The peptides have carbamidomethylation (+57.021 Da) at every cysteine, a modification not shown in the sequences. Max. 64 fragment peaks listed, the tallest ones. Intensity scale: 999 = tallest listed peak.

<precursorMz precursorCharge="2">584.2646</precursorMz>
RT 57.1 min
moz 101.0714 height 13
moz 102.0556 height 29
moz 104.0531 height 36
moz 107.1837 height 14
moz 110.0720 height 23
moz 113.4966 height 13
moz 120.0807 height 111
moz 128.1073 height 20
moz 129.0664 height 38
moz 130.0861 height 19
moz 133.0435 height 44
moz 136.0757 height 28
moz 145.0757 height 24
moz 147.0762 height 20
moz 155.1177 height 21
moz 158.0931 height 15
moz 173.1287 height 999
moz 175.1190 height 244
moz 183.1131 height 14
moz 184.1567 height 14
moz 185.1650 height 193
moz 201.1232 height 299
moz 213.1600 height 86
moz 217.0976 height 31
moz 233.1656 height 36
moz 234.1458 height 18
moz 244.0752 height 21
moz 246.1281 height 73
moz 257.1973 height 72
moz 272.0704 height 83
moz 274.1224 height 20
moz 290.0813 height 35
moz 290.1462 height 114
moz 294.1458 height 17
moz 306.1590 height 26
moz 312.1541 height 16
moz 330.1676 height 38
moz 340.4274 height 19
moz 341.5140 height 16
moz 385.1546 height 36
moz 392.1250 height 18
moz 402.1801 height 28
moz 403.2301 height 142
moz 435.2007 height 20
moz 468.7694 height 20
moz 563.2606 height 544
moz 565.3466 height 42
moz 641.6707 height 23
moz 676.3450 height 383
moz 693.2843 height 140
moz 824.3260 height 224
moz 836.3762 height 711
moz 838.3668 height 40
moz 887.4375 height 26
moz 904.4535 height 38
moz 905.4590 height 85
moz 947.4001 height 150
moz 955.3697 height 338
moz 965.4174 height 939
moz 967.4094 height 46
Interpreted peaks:
E immonium	102.0556
M immonium	104.0531
y1-NH3	158.0931
y1	175.1190
a2	185.1650
b2	213.1600
y2	306.1590
y3	435.2007
y5	693.2843
y6	824.3260
y7	955.3697
Putative peptide: LVMMEEEMR (confidence 0.99)
Elemental formula: C47H82N12O16S3
Calculated monoisotopic mass: 1166.5134 Da
Explained intensity: 19%
Cleavages seen: 6 of 8
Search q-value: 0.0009
Source protein: GH13165p (Rsph4a, Q9W1D3)
Position in protein: 277-285
Measured neutral mass: 1166.515 Da
Order not shown by the fragments: L1-V2

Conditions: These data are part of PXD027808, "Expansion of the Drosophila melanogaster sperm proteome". Taxon: Drosophila melanogaster. Conditions of this sample: strain: w1118; material: sperm from seminal vesicles; time: 7 days old; medium: cornmeal medium. The digest was prepared with trypsin. Analysis was carried out on Q Exactive.